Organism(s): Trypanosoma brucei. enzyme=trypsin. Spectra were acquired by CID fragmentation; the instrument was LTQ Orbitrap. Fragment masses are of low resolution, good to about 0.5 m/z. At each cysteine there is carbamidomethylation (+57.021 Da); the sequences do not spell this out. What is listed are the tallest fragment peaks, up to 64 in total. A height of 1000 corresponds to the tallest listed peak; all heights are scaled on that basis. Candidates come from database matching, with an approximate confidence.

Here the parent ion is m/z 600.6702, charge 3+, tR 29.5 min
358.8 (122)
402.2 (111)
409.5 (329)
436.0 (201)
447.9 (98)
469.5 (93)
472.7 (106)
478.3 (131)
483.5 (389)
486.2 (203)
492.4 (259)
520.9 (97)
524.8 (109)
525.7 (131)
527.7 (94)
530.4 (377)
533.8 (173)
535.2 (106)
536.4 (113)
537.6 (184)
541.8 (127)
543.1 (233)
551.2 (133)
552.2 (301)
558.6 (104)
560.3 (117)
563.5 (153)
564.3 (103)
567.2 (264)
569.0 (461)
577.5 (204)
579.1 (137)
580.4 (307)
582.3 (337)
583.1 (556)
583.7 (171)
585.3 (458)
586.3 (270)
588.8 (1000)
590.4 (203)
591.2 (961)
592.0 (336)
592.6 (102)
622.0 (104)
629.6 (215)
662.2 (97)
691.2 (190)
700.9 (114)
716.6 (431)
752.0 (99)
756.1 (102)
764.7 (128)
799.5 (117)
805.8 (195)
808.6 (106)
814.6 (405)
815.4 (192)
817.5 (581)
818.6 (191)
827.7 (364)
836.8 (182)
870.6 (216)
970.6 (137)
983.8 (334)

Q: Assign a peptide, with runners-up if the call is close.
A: TATQRPSGALTSVKPGTK - confident

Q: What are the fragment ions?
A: y8 = 817.5; y7 = 716.6; y16++ = 814.6; b17++ = 827.7; b10 = 983.8; b17+++ = 552.2; b10++ or y10-H2O++ = 492.4; b11++ = 543.1; b9 = 870.6; y6 = 629.6; b9++ = 436.0; y8 13C = 818.6; b8 = 799.5; y4 or b4 = 402.2; y13++ = 622.0

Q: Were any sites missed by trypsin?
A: Missed sites: 0.

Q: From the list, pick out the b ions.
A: b8, b9, b10, b11 and b17.

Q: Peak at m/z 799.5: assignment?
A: The ion observed at m/z 799.5 is b8. It represents the first 8 residues (TATQRPSG), charge 1+.

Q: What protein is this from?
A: Uncharacterized protein (Tb11.01.6790, Q381S1), residues 524 to 541.